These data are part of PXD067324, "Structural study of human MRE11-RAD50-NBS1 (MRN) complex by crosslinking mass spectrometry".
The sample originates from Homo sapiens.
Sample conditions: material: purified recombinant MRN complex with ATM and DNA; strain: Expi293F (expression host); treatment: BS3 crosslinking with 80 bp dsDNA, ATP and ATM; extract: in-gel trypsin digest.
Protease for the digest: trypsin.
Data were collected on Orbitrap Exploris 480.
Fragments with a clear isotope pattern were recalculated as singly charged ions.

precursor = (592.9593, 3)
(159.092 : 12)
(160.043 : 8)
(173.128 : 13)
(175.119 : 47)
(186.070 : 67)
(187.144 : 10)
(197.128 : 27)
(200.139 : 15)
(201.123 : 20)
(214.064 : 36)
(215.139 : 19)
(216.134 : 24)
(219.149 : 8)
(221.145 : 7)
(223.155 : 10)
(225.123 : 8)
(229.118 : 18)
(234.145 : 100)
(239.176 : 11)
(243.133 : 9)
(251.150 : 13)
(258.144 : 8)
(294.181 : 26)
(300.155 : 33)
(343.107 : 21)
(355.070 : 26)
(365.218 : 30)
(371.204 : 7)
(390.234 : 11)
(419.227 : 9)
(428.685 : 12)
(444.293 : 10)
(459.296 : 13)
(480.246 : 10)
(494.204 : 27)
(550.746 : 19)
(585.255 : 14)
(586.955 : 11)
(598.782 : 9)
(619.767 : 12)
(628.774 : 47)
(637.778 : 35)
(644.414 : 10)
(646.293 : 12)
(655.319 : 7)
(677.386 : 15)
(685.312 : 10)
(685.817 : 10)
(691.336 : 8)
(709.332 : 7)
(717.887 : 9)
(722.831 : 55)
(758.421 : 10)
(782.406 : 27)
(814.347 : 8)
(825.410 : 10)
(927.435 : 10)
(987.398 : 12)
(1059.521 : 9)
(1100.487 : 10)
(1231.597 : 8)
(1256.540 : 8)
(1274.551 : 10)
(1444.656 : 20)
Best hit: unassigned
Measured neutral mass: 1775.856 Da